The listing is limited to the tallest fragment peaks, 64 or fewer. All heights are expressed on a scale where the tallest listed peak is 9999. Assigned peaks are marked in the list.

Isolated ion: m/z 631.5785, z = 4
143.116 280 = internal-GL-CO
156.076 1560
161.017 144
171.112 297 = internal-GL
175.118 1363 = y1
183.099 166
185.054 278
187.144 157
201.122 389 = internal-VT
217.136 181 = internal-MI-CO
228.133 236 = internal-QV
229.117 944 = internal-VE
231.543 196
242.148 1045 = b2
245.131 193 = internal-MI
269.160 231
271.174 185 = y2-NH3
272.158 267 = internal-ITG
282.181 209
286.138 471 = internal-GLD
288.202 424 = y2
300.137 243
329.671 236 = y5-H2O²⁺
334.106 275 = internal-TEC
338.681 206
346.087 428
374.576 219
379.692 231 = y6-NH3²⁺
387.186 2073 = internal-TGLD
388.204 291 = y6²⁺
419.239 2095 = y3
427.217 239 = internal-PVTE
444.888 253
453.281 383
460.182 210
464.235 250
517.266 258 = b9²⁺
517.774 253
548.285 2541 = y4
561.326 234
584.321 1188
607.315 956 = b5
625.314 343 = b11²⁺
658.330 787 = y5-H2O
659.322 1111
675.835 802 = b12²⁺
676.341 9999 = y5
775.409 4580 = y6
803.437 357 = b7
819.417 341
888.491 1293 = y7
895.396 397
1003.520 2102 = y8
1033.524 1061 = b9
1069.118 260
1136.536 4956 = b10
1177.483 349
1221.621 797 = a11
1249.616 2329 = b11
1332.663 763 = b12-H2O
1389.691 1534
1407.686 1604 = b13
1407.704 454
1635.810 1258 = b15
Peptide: LQVEHPVTECITGLDLVQEMIR
Reliability: good, 90%
Organism: Homo sapiens

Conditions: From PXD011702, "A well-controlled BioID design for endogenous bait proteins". Source species: Homo sapiens. The study develops a BioID proximity-labelling design for endogenous p53 in which a T2A-BirA* module is knocked into the TP53 locus and a base editor converts T2A cleavage into a p53-BirA* fusion, giving isogenic control and bait populations. Endogenous-design samples are compared with forced overexpression of p53-BirA* and parental controls by label-free quantification after doxorubicin treatment, in biological triplicate. Sample conditions: strain: HCT116; material: cells; treatment: doxorubicin and biotin; dose: doxorubicin 1 µM; biotin 50 µM; time: 24 h; medium: McCoy's 5A with dialyzed FBS; extract: streptavidin enrichment of biotinylated proteins. Proteins were cut into peptides with trypsin. The peptides were measured on Q Exactive. These are deconvoluted peaks, so an ion of higher charge, the precursor included, can appear at its 1+ m/z.